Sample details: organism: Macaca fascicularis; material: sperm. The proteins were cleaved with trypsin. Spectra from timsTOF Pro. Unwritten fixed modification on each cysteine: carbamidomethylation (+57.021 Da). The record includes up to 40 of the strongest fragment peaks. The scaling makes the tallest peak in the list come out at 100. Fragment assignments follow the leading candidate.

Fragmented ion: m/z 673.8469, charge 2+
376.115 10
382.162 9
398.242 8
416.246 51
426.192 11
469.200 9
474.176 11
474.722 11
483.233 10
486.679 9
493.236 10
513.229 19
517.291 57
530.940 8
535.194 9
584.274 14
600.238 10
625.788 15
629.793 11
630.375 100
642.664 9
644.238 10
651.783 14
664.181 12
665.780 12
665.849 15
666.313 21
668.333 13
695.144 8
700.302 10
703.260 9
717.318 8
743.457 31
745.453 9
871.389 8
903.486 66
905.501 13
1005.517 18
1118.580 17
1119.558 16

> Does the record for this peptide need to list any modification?
Modifications to report: none.

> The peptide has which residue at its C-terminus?
K, lysine.

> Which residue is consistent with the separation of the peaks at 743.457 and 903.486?
gap=160.029; residue=cysteine (C) with carbamidomethylation; residue mass=160.031

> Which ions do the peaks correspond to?
ion	m/z
y4	416.246
y5 +T	517.291
y6 +I	630.375
y7 +I	743.457
y8 +C	903.486
y10 +NT	1118.580
b6	717.318
b4-H2O	426.192

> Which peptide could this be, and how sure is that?
1. VENTCIITPTAK, 99%

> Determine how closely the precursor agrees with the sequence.
The deviation from the calculated m/z of 673.8529 is -8.8 ppm.

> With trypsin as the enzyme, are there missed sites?
No site was missed.